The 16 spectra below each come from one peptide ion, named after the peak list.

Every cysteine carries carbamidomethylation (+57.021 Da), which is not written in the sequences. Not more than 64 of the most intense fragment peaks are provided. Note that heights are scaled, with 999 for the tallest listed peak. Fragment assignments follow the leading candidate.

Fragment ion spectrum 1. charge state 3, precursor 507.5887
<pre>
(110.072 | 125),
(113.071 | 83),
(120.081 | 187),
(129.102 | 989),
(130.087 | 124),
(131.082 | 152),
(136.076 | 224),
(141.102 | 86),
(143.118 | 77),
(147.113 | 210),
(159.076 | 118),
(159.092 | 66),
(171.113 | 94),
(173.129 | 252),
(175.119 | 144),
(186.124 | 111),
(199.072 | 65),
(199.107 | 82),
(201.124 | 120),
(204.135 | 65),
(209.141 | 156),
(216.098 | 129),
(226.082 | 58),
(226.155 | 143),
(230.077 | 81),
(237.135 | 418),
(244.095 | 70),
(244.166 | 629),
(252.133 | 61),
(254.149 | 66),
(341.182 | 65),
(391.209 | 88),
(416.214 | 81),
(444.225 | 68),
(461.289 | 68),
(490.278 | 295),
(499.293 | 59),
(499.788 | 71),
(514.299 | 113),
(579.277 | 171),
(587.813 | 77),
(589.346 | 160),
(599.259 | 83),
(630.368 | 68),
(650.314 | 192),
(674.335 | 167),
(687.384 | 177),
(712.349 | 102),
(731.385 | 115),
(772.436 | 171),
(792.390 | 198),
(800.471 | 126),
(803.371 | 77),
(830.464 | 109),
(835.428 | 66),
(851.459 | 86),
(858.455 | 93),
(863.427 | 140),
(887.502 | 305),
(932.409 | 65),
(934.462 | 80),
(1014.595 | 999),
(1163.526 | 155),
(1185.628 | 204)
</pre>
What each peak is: H immonium 110.07, y1-18 129.10, y1-17 130.09, y1 147.11, a2 209.14, y2-18 226.16, b2 237.14, y2 244.17, internal-VPG 254.15, b4 391.21, b5 490.28, y6 514.30, b6 589.35, y7 674.34, y8 803.37, y9 932.41
Best match: HVPGVVEECGGGVPK [firm]

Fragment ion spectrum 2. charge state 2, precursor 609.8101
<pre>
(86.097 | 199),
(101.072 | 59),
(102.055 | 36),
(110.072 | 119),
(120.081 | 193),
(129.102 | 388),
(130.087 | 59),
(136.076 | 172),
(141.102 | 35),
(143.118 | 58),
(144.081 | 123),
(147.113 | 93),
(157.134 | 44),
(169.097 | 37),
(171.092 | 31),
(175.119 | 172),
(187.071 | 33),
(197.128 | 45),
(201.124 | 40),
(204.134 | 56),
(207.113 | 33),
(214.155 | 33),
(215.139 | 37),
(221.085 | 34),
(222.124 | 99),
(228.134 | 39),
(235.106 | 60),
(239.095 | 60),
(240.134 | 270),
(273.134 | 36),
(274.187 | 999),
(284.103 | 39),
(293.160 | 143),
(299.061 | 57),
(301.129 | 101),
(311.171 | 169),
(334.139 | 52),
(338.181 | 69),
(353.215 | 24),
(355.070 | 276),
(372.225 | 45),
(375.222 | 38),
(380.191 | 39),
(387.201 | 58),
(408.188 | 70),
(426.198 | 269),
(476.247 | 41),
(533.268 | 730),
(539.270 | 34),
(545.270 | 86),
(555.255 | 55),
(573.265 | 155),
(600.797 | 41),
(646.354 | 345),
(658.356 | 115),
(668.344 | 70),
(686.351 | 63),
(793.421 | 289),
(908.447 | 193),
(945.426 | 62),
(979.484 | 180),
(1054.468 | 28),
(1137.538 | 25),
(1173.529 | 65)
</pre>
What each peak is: L/I immonium 86.10, Q immonium 101.07, F immonium 120.08, y1 175.12, internal-AD 187.07, b2-18 222.12, b2 240.13, y2 274.19, b3-18 293.16, b3 311.17, internal-ADF 334.14, b4-18 408.19, b4 426.20, y4 476.25, y5 533.27, a5 545.27, b5-18 555.26, b5 573.27, y6 646.35, a6 658.36, b6-18 668.34, b6 686.35, y7 793.42, y8 908.45, b9 945.43, y9 979.48
Best match: [Gln->pyro-Glu]-QKADFIGSDVR [firm]

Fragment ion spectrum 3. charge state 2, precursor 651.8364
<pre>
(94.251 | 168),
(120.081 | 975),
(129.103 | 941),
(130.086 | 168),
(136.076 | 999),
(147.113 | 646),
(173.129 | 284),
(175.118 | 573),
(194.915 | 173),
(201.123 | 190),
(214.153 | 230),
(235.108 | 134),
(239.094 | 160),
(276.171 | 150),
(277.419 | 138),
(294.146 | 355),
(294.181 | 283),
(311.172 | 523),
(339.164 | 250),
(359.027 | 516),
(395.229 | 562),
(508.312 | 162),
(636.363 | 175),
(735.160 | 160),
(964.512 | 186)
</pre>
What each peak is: F immonium 120.08, y1-18 129.10, y1-17 130.09, y1 147.11, y2-18 276.17, y2 294.18, a3 311.17, b3 339.16, y3 395.23, y4 508.31, y8 964.51
Best match: [Gln->pyro-Glu]-QNIDNVQITFK [firm]

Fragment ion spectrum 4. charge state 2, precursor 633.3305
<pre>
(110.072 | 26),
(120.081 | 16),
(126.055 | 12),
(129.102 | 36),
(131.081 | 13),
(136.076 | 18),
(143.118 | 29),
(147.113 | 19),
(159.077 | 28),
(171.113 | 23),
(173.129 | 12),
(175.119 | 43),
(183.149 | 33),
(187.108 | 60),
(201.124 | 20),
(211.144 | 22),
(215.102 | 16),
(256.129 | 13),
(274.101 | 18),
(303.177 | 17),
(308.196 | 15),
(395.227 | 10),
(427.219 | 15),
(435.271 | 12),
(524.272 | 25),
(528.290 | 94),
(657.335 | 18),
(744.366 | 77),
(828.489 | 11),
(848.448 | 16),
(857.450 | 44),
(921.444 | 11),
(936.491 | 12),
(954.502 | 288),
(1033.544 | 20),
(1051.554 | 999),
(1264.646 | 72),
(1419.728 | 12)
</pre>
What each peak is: internal-LS-28 173.13, y1 175.12, internal-PL-28 183.15, a2 187.11, internal-LS 201.12, internal-PL 211.14, b2 215.10, y2 303.18, internal-PPL 308.20, internal-PPLS 395.23, internal-PLSE 427.22, internal-PPLSE 524.27, y5 528.29, y6 657.34, y7 744.37, y8 857.45, y9-18 936.49, y9 954.50, y10-18 1033.54, y10 1051.55
Best match: DVPPLSEPAGQR [firm]

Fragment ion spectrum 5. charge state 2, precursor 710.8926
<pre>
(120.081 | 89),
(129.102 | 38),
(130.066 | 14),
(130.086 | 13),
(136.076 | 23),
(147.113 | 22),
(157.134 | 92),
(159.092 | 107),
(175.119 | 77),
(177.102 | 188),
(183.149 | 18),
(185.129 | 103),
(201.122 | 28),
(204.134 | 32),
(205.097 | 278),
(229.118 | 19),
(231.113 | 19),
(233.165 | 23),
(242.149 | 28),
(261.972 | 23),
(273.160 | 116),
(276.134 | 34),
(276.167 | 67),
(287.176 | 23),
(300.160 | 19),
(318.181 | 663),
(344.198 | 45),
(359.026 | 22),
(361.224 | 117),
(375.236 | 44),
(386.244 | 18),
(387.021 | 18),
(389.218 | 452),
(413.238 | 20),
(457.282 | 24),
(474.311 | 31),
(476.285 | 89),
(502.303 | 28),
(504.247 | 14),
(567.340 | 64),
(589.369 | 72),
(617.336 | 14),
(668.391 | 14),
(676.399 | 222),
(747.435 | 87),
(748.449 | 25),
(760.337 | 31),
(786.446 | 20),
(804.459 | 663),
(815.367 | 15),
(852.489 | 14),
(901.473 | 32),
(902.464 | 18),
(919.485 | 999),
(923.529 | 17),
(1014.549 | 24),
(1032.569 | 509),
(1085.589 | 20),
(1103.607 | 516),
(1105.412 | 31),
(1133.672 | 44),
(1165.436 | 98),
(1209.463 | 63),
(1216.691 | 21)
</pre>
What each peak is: F immonium 120.08, internal-IA-28 157.13, y1 175.12, a2 177.10, internal-IA 185.13, internal-SL 201.12, b2 205.10, internal-ID 229.12, y2 276.17, b3 318.18, a4 361.22, y3 375.24, b4 389.22, internal-IAID 413.24, a5 474.31, y4 476.29, b5 502.30, y5 589.37, b6 617.34, y6 676.40, y7 747.44, y8-18 786.45, y8 804.46, y9-18 901.47, y9-17 902.46, y9 919.49, y10 1032.57, y11-18 1085.59, y11 1103.61, y12 1216.69
Best match: GFIAIDGASLTVTR [firm]

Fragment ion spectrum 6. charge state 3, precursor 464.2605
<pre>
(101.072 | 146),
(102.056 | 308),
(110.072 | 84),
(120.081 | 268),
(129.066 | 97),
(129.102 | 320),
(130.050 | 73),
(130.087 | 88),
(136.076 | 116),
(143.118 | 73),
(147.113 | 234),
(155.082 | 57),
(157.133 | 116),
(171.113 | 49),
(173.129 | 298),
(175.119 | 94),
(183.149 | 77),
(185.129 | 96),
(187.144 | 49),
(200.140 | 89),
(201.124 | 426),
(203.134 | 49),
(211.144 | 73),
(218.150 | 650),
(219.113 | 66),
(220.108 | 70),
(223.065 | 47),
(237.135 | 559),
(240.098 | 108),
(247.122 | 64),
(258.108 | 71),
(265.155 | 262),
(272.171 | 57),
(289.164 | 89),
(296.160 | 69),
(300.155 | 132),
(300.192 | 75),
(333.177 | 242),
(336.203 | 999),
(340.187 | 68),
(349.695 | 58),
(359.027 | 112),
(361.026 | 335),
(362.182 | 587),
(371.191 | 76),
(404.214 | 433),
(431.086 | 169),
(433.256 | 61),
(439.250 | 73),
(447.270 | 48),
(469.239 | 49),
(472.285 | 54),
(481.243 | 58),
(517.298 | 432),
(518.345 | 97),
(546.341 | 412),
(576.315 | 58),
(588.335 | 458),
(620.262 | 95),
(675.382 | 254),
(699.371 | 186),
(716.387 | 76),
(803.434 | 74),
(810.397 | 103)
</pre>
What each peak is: Q immonium 101.07, E immonium 102.06, H immonium 110.07, y1-18 129.10, y1-17 130.09, y1 147.11, internal-AL-28 157.13, internal-PL-28 183.15, internal-AL 185.13, y2-18 200.14, y2-17 201.12, internal-PL 211.14, y2 218.15, b2 237.14, internal-EQ-18 240.10, internal-EQ 258.11, internal-LAD 300.16, y3 333.18, b3 336.20, internal-PLE 340.19, y7-18(2+) 349.70, internal-LEQ 371.19, y4 404.21, b4 433.26, internal-HVPL 447.27, y5 517.30, a5 518.35, b5 546.34, y6 588.34, b6 675.38, y7-17 699.37, y7 716.39, b7 803.43
Best match: VHVPLEQALADAK [firm]

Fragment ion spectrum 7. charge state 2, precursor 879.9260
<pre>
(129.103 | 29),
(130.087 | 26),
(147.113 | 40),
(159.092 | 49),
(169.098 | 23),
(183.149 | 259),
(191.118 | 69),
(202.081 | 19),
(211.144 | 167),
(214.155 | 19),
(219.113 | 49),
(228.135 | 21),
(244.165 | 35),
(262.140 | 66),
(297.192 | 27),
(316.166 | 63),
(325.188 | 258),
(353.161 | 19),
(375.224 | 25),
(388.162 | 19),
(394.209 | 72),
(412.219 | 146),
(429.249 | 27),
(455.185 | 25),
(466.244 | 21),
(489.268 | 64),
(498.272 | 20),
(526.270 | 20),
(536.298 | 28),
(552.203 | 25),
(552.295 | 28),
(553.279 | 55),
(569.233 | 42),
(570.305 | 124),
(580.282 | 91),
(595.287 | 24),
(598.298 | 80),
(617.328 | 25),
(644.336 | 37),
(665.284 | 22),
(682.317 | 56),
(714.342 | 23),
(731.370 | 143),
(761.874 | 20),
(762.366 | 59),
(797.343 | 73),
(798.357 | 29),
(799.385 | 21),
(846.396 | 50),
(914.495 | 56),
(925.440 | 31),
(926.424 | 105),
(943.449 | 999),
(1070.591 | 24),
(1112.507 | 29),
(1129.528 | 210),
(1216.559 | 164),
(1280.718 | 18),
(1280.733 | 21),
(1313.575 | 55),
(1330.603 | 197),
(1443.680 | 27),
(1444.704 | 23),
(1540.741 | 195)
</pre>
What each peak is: y1-18 129.10, y1-17 130.09, y1 147.11, W immonium 159.09, internal-AP 169.10, internal-PL-28 183.15, a2 191.12, internal-NS 202.08, internal-PL 211.14, b2 219.11, internal-LN 228.14, y2 262.14, b3 316.17, internal-PLN 325.19, y3 375.22, internal-NSW 388.16, internal-PLNS 412.22, b4 429.25, y4 489.27, b5-17 526.27, internal-PDNQN 569.23, internal-PLNSW 598.30, y5 617.33, internal-PDNQNL 682.32, y6-17 714.34, y6 731.37, y13-18(2+) 761.87, y13-17(2+) 762.37, b7-17 799.39, y7 846.40, y8-18 925.44, y8-17 926.42, y8 943.45, y9-17 1112.51, y9 1129.53, y10 1216.56, y11-17 1313.58, y11 1330.60, y12 1443.68, y13 1540.74
Best match: FAPLNSWPDNQNLDK [firm]

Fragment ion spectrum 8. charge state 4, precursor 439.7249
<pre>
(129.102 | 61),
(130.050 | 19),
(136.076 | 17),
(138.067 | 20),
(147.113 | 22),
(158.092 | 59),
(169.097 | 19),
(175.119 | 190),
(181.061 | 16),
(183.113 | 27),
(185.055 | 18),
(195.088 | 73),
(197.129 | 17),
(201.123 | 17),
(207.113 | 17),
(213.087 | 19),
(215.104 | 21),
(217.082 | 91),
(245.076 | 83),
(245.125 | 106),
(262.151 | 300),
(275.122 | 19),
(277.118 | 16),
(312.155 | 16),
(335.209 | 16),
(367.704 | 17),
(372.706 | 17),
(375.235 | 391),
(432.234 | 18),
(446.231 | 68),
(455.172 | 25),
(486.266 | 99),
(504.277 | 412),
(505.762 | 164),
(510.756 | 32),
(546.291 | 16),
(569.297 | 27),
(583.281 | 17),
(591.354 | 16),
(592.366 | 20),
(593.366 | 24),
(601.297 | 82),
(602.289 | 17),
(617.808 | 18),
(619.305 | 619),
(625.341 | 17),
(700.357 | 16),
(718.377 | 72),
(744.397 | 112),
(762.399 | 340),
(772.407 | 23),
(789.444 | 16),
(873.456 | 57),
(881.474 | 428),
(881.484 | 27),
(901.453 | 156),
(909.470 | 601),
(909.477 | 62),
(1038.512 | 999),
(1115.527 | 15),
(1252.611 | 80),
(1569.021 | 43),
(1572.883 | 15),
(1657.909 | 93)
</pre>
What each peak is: y1-17 158.09, y1 175.12, internal-LS-18 183.11, b2 195.09, internal-LS 201.12, internal-VD 215.10, internal-DE-28 217.08, internal-DE 245.08, y2-17 245.13, y2 262.15, internal-FE 277.12, y3 375.24, b9-18(2+) 446.23, y4-18 486.27, y4 504.28, b10-18(2+) 510.76, b11(2+) 569.30, y5-18 601.30, b12-18(2+) 617.81, y5 619.31, y6-18 700.36, y6 718.38, b8-18 744.40, b8 762.40, a9 881.47, b9 909.47, b10 1038.51, b12 1252.61
Best match: HGGRPIGSFEVDELSR [firm]

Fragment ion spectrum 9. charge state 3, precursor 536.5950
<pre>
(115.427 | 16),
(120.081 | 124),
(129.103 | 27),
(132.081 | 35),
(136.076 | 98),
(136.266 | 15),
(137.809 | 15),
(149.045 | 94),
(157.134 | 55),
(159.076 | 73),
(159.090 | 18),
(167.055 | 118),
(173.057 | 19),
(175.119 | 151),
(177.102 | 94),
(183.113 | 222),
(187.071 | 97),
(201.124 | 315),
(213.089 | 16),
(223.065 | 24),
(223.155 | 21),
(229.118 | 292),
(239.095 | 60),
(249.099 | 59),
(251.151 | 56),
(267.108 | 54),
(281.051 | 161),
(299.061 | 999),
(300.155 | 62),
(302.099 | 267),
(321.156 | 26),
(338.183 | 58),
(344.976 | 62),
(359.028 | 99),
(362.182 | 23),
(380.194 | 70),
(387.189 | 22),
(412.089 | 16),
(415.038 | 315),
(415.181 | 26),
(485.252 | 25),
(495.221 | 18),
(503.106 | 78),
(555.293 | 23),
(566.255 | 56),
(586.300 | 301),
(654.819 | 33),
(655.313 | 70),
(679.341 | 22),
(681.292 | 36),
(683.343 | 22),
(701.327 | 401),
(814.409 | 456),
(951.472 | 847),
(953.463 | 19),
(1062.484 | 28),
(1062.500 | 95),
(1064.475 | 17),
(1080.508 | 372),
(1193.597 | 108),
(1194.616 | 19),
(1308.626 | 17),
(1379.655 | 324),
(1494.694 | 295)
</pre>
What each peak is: F immonium 120.08, Y immonium 136.08, internal-DA-28 159.08, y1 175.12, internal-DA 187.07, a2 201.12, internal-HL-28 223.16, b2 229.12, internal-EH-18 249.10, internal-HL 251.15, internal-EH 267.11, b3 300.16, internal-DAD 302.10, y2-17 321.16, y2 338.18, internal-IEH-18 362.18, internal-IEH 380.19, a4 387.19, b4 415.18, y3 485.25, internal-DIEH 495.22, y4 586.30, y10(2+) 654.82, y5 701.33, y6 814.41, y7 951.47, y8-18 1062.50, y8 1080.51, y9 1193.60, y10 1308.63, y11 1379.66, y12 1494.69
Best match: LDADIEHLDTFYR [firm]

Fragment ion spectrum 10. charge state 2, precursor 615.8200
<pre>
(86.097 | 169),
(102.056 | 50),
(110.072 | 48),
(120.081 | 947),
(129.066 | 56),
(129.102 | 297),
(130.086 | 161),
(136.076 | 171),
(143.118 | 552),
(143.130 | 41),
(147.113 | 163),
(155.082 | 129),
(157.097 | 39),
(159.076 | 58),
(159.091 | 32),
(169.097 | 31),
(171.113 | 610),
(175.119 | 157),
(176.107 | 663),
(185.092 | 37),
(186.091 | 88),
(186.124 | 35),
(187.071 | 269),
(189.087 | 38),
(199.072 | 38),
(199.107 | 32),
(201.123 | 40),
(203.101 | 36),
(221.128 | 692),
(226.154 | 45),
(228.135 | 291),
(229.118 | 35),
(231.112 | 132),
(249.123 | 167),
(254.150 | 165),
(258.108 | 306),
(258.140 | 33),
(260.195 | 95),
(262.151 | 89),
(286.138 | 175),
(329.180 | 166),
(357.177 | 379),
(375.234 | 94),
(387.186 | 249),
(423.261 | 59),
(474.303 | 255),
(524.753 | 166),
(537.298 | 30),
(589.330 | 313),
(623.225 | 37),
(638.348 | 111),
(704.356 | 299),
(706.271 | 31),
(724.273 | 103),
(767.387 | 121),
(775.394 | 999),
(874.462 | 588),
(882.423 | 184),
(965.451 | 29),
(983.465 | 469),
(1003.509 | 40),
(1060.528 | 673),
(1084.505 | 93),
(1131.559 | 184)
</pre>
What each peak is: L/I immonium 86.10, E immonium 102.06, internal-AG 129.07, a2 143.12, internal-GE-28 159.08, b2 171.11, y1 175.12, internal-GE 187.07, internal-IS 201.12, b3 228.14, internal-EV 229.12, internal-AGE 258.11, y2 262.15, internal-GEV 286.14, a4 329.18, b4 357.18, y3 375.23, y4 474.30, y5 589.33, y6 704.36, y7 775.39, y8 874.46, y9 1003.51, y10 1060.53, y11 1131.56
Best match: VAGEVADDVISR [firm]

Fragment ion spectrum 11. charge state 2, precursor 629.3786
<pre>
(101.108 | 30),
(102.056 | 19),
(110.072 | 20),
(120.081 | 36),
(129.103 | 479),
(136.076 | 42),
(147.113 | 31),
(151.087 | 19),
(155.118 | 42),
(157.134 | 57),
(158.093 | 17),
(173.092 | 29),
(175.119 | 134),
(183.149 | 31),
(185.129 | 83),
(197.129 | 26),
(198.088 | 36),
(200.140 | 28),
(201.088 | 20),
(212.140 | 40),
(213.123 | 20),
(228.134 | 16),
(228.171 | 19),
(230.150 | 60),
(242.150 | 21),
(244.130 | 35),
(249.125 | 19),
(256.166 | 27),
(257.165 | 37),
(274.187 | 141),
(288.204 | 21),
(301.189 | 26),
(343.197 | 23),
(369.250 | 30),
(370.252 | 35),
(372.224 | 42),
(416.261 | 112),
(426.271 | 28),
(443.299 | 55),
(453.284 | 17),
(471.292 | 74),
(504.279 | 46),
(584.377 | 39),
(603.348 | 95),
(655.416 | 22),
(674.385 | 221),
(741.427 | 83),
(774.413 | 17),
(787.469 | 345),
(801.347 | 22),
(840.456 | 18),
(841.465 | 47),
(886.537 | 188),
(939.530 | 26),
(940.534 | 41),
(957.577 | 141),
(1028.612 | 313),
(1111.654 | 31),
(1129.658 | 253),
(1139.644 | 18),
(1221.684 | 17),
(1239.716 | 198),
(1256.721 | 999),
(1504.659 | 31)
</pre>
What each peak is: a1 101.11, E immonium 102.06, internal-LA-28 157.13, y1-17 158.09, internal-TA 173.09, y1 175.12, internal-LA 185.13, b2-18 212.14, b2-17 213.12, b2 230.15, internal-AAV 242.15, internal-TAA 244.13, y2-17 257.17, y2 274.19, b3 301.19, internal-TAAV 343.20, b4 372.22, a5 443.30, b5-18 453.28, b5 471.29, y4 504.28, b6 584.38, y5 603.35, b7 655.42, y6 674.39, y7 787.47, y8 886.54, y9 957.58, y10 1028.61, y11-18 1111.65, y11 1129.66
Best match: KTAAVLAVTEVR [firm]

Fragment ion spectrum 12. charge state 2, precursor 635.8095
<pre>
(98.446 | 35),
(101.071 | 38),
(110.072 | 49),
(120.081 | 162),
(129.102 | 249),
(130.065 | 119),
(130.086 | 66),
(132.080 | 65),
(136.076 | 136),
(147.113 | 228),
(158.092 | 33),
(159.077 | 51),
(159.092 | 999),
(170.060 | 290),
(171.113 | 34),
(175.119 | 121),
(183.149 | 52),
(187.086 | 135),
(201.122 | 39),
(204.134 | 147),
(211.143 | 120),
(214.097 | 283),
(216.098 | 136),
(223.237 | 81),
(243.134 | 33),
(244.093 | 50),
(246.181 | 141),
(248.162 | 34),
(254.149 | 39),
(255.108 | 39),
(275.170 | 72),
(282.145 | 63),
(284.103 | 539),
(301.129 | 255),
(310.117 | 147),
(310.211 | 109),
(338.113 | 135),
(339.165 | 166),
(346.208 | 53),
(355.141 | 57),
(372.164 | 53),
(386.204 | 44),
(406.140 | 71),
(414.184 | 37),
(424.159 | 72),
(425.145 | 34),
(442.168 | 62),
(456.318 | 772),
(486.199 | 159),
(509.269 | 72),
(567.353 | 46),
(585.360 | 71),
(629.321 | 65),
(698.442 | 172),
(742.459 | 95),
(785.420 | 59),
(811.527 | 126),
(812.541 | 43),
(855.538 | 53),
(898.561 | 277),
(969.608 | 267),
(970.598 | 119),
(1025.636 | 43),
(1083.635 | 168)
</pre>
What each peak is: Q immonium 101.07, y1-18 129.10, y1-17 130.09, Y immonium 136.08, y1 147.11, y2 204.13, a3 254.15, y3 275.17, b3 282.15, b4 339.17, y4 346.21, b5 486.20, y5 509.27, y7 785.42
Best match: [Gln->pyro-Glu]-QGIGM[Oxidation]YIYAAGK [good]

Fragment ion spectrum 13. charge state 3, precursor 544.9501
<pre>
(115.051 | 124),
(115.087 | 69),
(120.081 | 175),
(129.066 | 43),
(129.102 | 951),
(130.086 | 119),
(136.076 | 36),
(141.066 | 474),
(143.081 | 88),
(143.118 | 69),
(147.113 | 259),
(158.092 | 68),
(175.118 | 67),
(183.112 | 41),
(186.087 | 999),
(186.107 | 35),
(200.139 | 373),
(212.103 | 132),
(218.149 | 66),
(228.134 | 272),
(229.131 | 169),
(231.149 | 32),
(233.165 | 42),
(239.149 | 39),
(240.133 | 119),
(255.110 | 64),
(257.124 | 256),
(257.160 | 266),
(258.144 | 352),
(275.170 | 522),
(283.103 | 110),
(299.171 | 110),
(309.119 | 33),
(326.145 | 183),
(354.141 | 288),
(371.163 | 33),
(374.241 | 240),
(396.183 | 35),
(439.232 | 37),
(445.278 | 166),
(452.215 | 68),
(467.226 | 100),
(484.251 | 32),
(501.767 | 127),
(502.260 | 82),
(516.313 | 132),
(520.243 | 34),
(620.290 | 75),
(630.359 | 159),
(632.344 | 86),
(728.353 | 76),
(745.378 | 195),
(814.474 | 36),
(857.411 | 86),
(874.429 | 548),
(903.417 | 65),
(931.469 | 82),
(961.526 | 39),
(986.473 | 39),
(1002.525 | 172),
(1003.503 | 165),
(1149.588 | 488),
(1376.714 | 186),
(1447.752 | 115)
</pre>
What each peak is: b2 115.05, internal-AA-28 115.09, F immonium 120.08, internal-GA 129.07, y1-18 129.10, y1-17 130.09, internal-AA 143.08, y1 147.11, a3 158.09, b3 186.09, internal-NI-28 200.14, internal-NI 228.13, a4 229.13, b4 257.12, y2-18 257.16, y2-17 258.14, y2 275.17, internal-ANI 299.17, b5-17 354.14, b5 371.16, y3 374.24, y4 445.28, b6-17 467.23, b6 484.25, y9(2+) 501.77, y5 516.31, internal-FKED 520.24, y6 630.36, y7-17 728.35, y7 745.38, y8-17 857.41, y8 874.43, b10-17 986.47, y9 1002.53, y10 1149.59, y12 1376.71, y13 1447.75
Best match: GGAANIFKEDNAAVQK [firm]

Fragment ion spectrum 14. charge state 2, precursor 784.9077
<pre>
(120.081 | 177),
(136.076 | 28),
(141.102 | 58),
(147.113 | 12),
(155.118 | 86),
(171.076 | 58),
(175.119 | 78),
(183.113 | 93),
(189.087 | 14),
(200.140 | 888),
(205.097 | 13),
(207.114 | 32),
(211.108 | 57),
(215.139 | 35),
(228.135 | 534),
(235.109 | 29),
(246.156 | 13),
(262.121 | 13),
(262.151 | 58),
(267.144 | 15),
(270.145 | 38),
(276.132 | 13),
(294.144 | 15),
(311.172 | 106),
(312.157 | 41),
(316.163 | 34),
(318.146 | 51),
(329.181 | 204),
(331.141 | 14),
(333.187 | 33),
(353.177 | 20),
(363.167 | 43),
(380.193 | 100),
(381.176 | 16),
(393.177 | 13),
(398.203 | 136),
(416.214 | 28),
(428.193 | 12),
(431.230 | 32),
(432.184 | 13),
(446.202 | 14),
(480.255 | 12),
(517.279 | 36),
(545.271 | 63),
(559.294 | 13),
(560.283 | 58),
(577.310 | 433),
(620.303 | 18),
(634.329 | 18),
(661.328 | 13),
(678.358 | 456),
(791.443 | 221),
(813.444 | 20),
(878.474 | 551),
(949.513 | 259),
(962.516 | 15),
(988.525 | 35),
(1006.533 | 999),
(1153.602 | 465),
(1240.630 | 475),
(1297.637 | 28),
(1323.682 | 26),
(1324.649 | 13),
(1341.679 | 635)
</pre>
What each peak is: F immonium 120.08, internal-TS-18 171.08, y1 175.12, internal-TS 189.09, a2 200.14, internal-FG 205.10, internal-SF-28 207.11, b2-17 211.11, internal-IT 215.14, b2 228.14, internal-SF 235.11, y2 262.15, internal-FGA 276.13, b3-18 311.17, b3-17 312.16, y3-17 316.16, b3 329.18, y3 333.19, internal-SFGA 363.17, internal-TSFG 393.18, b4-18 398.20, b4 416.21, y8-17(2+) 431.23, y4 480.26, b5-18 545.27, y5-18 559.29, y5-17 560.28, y5 577.31, b6 620.30, y6-17 661.33, y6 678.36, y7 791.44, y8 878.47, y9 949.51, y10-18 988.53, y10 1006.53, y11 1153.60, y12 1240.63, y13-18 1323.68, y13-17 1324.65, y13 1341.68
Best match: NITSFGASITPFASR [firm]

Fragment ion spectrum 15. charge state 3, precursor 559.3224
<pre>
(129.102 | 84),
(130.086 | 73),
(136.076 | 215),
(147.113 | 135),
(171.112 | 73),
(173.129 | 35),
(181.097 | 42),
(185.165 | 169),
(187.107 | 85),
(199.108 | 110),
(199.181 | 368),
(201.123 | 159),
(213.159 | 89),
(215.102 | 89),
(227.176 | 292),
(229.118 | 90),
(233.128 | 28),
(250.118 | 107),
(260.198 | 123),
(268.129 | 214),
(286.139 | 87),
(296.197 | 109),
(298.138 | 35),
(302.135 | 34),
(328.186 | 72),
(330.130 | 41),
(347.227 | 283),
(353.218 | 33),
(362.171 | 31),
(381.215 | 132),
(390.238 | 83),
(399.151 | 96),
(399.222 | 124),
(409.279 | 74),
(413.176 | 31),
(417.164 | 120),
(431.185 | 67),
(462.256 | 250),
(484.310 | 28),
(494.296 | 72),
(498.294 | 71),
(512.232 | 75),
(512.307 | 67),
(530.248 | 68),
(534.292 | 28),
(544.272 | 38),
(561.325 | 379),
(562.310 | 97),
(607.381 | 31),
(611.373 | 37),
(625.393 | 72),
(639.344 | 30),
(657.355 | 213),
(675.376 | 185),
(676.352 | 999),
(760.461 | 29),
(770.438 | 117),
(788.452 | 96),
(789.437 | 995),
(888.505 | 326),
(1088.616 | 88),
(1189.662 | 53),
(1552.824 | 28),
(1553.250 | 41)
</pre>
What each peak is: y1-18 129.10, y1-17 130.09, Y immonium 136.08, y1 147.11, internal-PT-28 171.11, internal-SL-28 173.13, internal-PT-18 181.10, internal-LV-28 185.17, internal-DV-28 187.11, internal-PT 199.11, a2 199.18, internal-SL 201.12, internal-LV 213.16, internal-DV 215.10, b2 227.18, internal-LD 229.12, y2 260.20, internal-PTS-18 268.13, internal-PTS 286.14, internal-VDS 302.14, internal-VLD 328.19, internal-DVD 330.13, y3 347.23, internal-YPT 362.17, b3 390.24, internal-PTSL 399.22, internal-DVDS 417.16, y4 462.26, internal-PTSLV 498.29, y5 561.33, internal-PTSLVL 611.37, b6-18 657.36, b6 675.38, y6 676.35, a7 760.46, b7-18 770.44, b7 788.45, y7 789.44, y8 888.51, y10 1088.62, y11 1189.66
Best match: LLYPTSLVLDVDSLK [firm]

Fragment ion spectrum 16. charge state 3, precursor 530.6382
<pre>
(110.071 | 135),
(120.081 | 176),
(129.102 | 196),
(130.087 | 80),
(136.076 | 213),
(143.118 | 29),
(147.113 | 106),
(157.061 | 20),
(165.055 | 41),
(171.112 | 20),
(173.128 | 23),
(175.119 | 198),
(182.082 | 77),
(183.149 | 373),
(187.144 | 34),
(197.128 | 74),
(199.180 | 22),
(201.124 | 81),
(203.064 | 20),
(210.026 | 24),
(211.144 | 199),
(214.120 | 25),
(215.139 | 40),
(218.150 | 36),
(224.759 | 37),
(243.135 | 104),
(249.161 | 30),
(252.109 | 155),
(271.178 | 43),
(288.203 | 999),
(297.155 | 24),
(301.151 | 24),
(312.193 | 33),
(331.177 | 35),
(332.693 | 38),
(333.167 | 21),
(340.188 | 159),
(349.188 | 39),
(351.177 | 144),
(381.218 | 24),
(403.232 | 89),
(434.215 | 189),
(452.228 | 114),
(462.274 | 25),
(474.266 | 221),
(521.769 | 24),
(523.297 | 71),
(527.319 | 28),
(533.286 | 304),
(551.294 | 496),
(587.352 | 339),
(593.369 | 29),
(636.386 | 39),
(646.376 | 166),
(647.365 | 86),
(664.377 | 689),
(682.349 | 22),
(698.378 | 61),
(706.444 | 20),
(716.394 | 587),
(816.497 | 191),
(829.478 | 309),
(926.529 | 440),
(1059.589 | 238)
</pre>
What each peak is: H immonium 110.07, internal-VT-28 173.13, y1 175.12, internal-LP-28 183.15, internal-VT 201.12, internal-LP 211.14, internal-NV 214.12, internal-LE-28 215.14, internal-LE 243.14, b2 252.11, y2-17 271.18, y2 288.20, b6(2+) 332.69, b3-18 333.17, internal-PLE 340.19, b3 351.18, b7(2+) 381.22, y3 403.23, b4-18 434.22, b4 452.23, y4 474.27, a5 523.30, b5-18 533.29, b5 551.29, y5 587.35, a6 636.39, b6 664.38, y6-18 698.38, y6 716.39, y7 829.48, y8 926.53
Best match: HNVTVLPLELADLR [firm]

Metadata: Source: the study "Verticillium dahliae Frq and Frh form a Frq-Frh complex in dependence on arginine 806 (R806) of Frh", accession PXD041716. Sample: Verticillium dahliae JR2. Digestion: trypsin. Which instrument? Q Exactive HF. Where isotope peaks gave a fragment's charge, it was converted to its singly charged m/z.